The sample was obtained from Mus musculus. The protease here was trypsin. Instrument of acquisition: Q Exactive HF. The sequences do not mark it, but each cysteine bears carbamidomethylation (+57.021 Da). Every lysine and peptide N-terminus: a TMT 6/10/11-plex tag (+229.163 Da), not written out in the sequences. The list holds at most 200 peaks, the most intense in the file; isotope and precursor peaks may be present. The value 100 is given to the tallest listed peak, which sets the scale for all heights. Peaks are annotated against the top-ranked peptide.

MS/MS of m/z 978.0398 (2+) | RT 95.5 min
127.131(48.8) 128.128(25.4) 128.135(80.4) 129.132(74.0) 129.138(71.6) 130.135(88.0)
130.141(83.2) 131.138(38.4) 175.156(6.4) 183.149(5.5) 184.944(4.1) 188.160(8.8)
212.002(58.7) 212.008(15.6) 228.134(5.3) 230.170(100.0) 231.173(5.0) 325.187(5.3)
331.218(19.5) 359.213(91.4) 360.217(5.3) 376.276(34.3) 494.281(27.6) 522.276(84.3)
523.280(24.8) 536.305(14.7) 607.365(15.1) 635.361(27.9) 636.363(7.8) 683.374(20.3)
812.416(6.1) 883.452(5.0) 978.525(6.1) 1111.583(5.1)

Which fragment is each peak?
376.276 -> y(1); 536.305 -> y(2); 683.374 -> y(3); 812.416 -> y(4); 883.452 -> y(5); 359.213 -> b(1); 522.276 -> b(2); 635.361 -> b(3); 331.218 -> a(1); 494.281 -> a(2); 607.365 -> a(3); 228.134 -> int IGG; 325.187 -> int PIGG; 230.170 -> intact tag; 127.131 -> reporter ion; 128.128 -> reporter ion; 128.135 -> reporter ion; 129.132 -> reporter ion; 129.138 -> reporter ion; 130.135 -> reporter ion; 130.141 -> reporter ion; 131.138 -> reporter ion; 231.173 -> intact tag+i; 360.217 -> b(1)+i; 523.280 -> b(2)+i; 636.363 -> b(3)+i

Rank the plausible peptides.
* EYLPIGGLAEFCK (prob. 0.99)